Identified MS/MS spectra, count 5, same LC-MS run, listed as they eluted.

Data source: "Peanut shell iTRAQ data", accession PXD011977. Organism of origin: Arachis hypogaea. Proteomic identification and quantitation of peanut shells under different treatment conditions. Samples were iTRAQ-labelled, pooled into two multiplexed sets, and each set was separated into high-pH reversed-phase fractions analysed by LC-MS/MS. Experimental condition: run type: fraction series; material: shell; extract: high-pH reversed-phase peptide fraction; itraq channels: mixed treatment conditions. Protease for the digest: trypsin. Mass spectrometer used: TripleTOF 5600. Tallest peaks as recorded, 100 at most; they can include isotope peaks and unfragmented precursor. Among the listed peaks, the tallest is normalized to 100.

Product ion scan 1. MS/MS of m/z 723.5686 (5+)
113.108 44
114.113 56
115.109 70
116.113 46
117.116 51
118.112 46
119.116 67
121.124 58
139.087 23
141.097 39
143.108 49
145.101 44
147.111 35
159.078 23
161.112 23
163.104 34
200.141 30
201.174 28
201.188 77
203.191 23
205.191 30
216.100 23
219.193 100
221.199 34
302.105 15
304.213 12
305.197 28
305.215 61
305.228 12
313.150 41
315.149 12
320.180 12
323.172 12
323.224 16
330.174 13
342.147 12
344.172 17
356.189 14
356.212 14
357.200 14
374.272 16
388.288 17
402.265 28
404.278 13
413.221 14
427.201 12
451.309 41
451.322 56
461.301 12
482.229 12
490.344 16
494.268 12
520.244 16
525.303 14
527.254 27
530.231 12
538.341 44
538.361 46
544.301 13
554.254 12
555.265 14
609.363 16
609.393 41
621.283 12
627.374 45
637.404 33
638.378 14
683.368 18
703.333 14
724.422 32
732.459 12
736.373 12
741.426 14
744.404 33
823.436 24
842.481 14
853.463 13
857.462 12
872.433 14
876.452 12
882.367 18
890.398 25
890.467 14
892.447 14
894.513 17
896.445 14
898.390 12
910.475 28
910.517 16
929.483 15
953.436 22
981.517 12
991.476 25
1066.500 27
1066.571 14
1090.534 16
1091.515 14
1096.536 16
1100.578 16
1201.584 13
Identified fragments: tag reporter (113.108), tag reporter (114.113), tag reporter (115.109), tag reporter (116.113), tag reporter (117.116), tag reporter (118.112), tag reporter (119.116), y3++ (305.197), whole tag (305.215), a1+ (374.272), b1+ (402.265), y1+ (451.322), y2+ (538.341), b3-H2O+ (609.363), y3+ (609.393), b3+ (627.374), b4+ (741.426), b5+ (842.481), y5+ (853.463), y6+ (910.475), y7+ (981.517), y8+ (1096.536)
Best hit: [+304.2054]-PPQNTGAEFGK[+304.2054]PTNVDQQDAGEDASK[+304.2054] (confidence 90%)
Molecular formula: C133[13C]21H245N42[15N]3O54
Calculated mass: 3612.8424 Da
Bonds covered: 11 of 25
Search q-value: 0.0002
Source protein: Peroxisomal membrane protein PEX14 (Ahy_A09g046426, A0A445BPS1)
Protein positions: 2-27
Precursor neutral mass: 3612.807 Da
Order taken from the database: P2-Q3, G6-Q18, E22-D23

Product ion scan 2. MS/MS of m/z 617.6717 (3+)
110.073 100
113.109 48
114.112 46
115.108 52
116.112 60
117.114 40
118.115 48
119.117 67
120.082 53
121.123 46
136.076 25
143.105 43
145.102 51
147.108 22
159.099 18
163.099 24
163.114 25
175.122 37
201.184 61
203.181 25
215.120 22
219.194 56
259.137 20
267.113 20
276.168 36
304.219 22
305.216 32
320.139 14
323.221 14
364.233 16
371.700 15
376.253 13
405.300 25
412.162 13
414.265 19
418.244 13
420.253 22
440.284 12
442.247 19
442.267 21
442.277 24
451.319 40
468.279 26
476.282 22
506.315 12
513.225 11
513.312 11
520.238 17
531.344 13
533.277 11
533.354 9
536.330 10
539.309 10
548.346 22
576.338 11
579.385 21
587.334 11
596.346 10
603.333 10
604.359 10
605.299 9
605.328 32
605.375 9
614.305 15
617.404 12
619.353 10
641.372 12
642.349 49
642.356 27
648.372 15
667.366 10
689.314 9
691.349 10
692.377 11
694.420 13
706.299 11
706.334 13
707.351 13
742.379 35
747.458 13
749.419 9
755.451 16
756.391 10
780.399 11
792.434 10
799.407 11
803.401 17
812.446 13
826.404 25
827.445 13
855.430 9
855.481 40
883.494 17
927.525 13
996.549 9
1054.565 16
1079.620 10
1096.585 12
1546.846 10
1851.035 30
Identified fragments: H immonium (110.073), tag reporter (113.109), tag reporter (114.112), tag reporter (115.108), tag reporter (116.112), tag reporter (117.114), tag reporter (118.115), tag reporter (119.117), y1+ (175.122), y2-NH3+ (259.137), y2+ (276.168), LLH internal (364.233), y6++ (371.700), b5++ (442.247), b1+ (442.267), y4+ (476.282), b2+ (513.312), y10-H2O++ (596.346), y5+ (605.328), b3+ (642.349), y6+ (742.379), b4+ (755.451), y7+ (855.481), b5+ (883.494), p+ (1851.035)
Best hit: [+304.2054]-HAELQLLHESLTR (confidence 99%)
Molecular formula: C74[13C]7H135N24[15N]O24
Calculated mass: 1850.0317 Da
Bonds covered: 11 of 12
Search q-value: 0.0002
Precursor neutral mass: 1849.993 Da
Order taken from the database: S10-L11

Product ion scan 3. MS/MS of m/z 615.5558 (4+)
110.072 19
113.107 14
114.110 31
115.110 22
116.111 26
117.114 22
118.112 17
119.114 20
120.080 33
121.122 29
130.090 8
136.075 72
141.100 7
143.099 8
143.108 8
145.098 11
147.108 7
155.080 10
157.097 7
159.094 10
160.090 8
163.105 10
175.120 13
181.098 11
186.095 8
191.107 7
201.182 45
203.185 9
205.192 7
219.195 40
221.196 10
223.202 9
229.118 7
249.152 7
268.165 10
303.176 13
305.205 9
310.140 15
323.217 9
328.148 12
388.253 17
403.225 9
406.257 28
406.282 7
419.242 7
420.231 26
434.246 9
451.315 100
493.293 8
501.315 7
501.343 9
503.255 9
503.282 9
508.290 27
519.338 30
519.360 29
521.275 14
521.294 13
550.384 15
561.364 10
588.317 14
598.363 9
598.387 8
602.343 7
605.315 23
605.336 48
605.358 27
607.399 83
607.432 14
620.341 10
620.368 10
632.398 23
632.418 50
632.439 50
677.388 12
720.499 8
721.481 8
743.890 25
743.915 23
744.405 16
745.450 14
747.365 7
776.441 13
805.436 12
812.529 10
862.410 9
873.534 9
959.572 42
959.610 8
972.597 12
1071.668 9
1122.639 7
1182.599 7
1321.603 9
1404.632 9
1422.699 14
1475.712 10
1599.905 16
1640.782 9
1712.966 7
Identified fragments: H immonium (110.072), tag reporter (113.107), tag reporter (114.110), tag reporter (115.110), tag reporter (116.111), tag reporter (117.114), tag reporter (118.112), tag reporter (119.114), tag reporter (121.122), Y immonium (136.075), y1+ (175.120), LPG internal (268.165), y5++ (303.176), y3-NH3+ (434.246), a2+ (493.293), b2-H2O+ (503.282), y4+ (508.290), b2+ (521.294), y5-NH3+ (588.317), b3-H2O+ (602.343), y5+ (605.336), b3+ (620.368), b4+ (677.388), b11++ (747.365), b5+ (805.436), b13-H2O++ (862.410), b10+ (1422.699), b11-H2O+ (1475.712), b12+ (1640.782)
Best hit: [+304.2054]-DTVGQYESHTAFTLPGLYR (confidence 99%)
Molecular formula: C104[13C]7H167N28[15N]O34
Calculated mass: 2458.2435 Da
Bonds covered: 10 of 18
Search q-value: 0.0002
Precursor neutral mass: 2458.194 Da
Order taken from the database: D1-T2, Y6-T10, T13-L14, G16-Y18

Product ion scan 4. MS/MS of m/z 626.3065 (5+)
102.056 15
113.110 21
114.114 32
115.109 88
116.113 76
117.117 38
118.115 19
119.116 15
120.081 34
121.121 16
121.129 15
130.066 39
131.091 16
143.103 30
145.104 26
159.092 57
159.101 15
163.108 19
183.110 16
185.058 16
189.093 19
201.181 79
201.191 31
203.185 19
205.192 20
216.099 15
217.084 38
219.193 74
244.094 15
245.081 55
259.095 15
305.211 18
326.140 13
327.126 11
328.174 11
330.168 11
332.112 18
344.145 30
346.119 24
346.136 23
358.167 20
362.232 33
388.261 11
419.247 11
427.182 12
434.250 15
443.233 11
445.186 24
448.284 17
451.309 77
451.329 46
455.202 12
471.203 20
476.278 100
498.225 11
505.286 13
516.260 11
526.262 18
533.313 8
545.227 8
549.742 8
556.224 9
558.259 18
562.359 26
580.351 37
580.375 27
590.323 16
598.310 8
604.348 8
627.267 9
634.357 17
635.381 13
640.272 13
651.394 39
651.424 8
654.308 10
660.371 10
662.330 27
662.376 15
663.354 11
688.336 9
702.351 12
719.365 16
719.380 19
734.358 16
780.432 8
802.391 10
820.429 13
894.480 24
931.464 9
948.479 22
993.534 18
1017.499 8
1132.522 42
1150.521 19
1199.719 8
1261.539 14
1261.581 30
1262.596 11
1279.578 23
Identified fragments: tag reporter (113.110), tag reporter (114.114), tag reporter (115.109), tag reporter (116.113), tag reporter (117.117), tag reporter (118.115), tag reporter (119.116), tag reporter (121.121), W immonium (159.092), whole tag (305.211), DEV internal (344.145), b1+ (362.232), a2+ (448.284), y1+ (451.309), b2+ (476.278), y2-H2O+ (562.359), y2+ (580.351), a3+ (634.357), y3+ (651.394), b4-NH3+ (702.351), y10++ (719.365), b4+ (719.380), y4+ (780.432), b5+ (820.429), y5+ (894.480), b6-NH3+ (931.464), b6+ (948.479), y6+ (993.534), b7-H2O+ (1017.499), b8-H2O+ (1132.522), b8+ (1150.521), b9-H2O+ (1261.581), b9+ (1279.578)
Best hit: [+304.2054]-GNWGTQSDEIAQVTDEVVNEAEK[+304.2054] (confidence 99%)
Molecular formula: C119[13C]14H211N35[15N]2O49
Calculated mass: 3126.5567 Da
Bonds covered: 14 of 22
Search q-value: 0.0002
Precursor neutral mass: 3126.496 Da
Order taken from the database: W3-G4, S7-D8, I10-V13, T14-V17

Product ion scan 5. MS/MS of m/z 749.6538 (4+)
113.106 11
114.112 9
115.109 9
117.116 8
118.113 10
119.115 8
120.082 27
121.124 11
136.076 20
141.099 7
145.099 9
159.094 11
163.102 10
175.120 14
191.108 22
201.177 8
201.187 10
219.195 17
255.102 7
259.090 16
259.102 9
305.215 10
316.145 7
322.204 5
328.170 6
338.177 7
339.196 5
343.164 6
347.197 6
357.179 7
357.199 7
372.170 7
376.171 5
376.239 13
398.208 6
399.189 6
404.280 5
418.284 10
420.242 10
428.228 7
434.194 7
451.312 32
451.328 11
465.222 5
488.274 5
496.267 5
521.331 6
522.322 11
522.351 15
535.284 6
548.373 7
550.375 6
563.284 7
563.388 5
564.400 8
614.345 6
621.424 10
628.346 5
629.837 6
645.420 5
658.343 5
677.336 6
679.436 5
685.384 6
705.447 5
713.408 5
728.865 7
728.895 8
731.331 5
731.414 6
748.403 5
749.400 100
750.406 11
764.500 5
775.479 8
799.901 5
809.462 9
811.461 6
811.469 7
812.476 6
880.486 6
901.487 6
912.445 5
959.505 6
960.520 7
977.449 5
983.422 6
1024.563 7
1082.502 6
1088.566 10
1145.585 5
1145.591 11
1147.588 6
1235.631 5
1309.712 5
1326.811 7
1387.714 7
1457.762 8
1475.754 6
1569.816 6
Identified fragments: tag reporter (113.106), tag reporter (114.112), tag reporter (115.109), tag reporter (117.116), tag reporter (118.113), tag reporter (119.115), b4++ (357.199), b1+ (420.242), y1+ (451.312), y2+ (522.351), y3+ (621.424), b9++ (629.837), b11-H2O++ (728.865), b6+ (959.505), y8+ (1024.563), b7+ (1088.566), b8+ (1145.591), y11+ (1309.712), b10+ (1387.714), b12-H2O+ (1569.816)
Best hit: [+304.2054]-DHGVVFEGLESIVDVAGGTGMVAK[+304.2054] (confidence 99%)
Molecular formula: C118[13C]14H215N33[15N]2O41S
Calculated mass: 2994.5946 Da
Bonds covered: 12 of 23
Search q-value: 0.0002
Precursor neutral mass: 2994.586 Da
Order taken from the database: H2-V4, V5-F6, S11-V13, D14-A16, G17-M21